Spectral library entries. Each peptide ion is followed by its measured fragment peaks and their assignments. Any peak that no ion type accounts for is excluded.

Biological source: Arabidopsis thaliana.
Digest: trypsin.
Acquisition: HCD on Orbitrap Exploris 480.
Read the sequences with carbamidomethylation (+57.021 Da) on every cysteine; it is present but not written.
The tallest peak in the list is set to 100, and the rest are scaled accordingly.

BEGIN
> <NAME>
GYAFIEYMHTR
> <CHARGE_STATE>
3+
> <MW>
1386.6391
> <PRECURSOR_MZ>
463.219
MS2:
• 120.081   44 = imm. F
• 136.075   91 = imm. Y
• 175.118   14 = y_1
• 193.097   100 = a_2
• 221.092   35 = b_2
• 544.265   12 = y_4
• 707.332   33 = y_5
• 818.375   15 = y_6-H2O
• 836.373   50 = y_6
• 949.464   13 = y_7
END
Confidence in the match: confident

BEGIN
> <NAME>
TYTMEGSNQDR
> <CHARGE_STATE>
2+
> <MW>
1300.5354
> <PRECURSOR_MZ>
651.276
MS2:
• 175.119   36 = y_1
• 237.124   100 = a_2
• 676.306   40 = y_6
• 805.343   50 = y_7
• 936.377   36 = y_8
• 1037.430   58 = y_9
END
Confidence in the match: confident